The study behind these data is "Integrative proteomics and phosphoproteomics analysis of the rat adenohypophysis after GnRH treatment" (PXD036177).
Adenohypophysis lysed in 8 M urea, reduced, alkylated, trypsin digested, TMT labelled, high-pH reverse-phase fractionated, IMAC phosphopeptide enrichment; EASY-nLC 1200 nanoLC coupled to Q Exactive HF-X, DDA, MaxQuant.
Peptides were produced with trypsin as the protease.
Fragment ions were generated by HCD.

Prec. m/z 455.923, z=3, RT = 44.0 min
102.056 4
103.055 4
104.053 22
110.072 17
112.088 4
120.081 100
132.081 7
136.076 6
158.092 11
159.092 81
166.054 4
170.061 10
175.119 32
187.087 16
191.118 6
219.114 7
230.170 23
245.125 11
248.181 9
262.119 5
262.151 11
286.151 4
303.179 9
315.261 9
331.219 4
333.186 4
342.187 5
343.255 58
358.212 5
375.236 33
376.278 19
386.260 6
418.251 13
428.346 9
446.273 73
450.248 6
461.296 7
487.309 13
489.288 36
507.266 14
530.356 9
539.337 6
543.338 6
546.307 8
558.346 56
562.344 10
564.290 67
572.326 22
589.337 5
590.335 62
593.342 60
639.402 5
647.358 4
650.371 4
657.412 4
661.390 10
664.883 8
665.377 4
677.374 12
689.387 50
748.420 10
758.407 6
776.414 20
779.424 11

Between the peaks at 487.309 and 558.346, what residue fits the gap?
The interval measures 71.037 and matches alanine (A), residue mass 71.037.

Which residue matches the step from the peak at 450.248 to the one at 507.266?
They sit 57.018 apart, and that matches glycine (G) (residue mass 57.021).

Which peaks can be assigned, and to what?
175.12: y(1) +R
303.18: y(3) +AG
450.25: y(4) +F
507.27: y(5) +G
564.29: y(6) +G
677.37: y(7) +I
343.26: b(1) +[TMT6plex]-L
487.31: b(3) +GS
558.35: b(4) +A
689.39: b(5) +M
158.09: y(1)-NH3
286.15: y(3)-NH3
315.26: a(1)
661.39: a(5)
262.12: internal GGF
104.05: imm M
112.09: imm R-NH3
120.08: imm F
230.17: tag ion

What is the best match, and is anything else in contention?
[TMT6plex]-LGSAMIGGFAGR
Reliability: secure
Likely interfering peptide: [TMT6plex]-TSATWFALSR (3+, m/z 456.92): y(2) 262.15, y(3) 375.24, b(2) 418.25, y(4) 446.27, b(3) 489.29, b(4) 590.34, y(5) 593.34, b(5) 776.41, y(6) 779.42